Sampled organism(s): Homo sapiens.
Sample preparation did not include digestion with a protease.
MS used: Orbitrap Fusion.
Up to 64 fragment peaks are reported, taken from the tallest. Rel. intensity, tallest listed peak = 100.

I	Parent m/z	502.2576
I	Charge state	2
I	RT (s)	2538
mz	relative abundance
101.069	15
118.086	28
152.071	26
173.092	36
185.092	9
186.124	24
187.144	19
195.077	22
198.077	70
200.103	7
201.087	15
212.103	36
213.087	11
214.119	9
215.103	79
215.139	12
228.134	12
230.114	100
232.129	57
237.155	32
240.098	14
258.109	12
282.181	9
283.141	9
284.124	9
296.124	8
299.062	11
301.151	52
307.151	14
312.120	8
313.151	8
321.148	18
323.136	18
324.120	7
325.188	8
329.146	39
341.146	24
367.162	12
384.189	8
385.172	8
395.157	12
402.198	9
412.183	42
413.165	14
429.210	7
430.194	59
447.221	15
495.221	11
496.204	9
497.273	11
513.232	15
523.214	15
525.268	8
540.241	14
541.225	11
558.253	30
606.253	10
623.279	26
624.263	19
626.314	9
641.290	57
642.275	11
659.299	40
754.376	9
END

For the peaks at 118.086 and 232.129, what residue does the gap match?
Measured gap 114.043 versus residue mass 114.043: a match to asparagine (N).

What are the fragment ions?
- 118.086: y1 +V
- 232.129: y2 +N
- 230.114: b2 +TQ
- 301.151: b3 +A
- 430.194: b4 +E
- 558.253: b5 +Q
- 659.299: b6 +T
- 214.119: y2-H2O
- 215.103: y2-NH3
- 212.103: b2-H2O
- 213.087: b2-NH3
- 283.141: b3-H2O
- 284.124: b3-NH3
- 412.183: b4-H2O
- 413.165: b4-NH3
- 540.241: b5-H2O
- 541.225: b5-NH3
- 641.290: b6-H2O
- 642.275: b6-NH3
- 754.376: b7-H2O
- 402.198: a4
- 173.092: AE-CO internal
- 187.144: TL-CO internal
- 200.103: QA internal
- 201.087: AE internal
- 215.139: TL internal
- 228.134: LN internal
- 240.098: EQ-H2O internal
- 258.109: EQ internal
- 329.146: QAE internal

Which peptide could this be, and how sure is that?
TQAEQTLNV
Estimated probability: 95%

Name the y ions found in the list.
y1 and y2.

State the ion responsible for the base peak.
m/z 230.114 is assigned as b2, that is, the first 2 residues (TQ), charge 1+.

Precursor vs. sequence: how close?
From the calculated m/z, 502.2564, an error of +2.4 ppm follows.

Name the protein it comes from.
Dystonin (DST, Q03001), residues 6612 to 6620.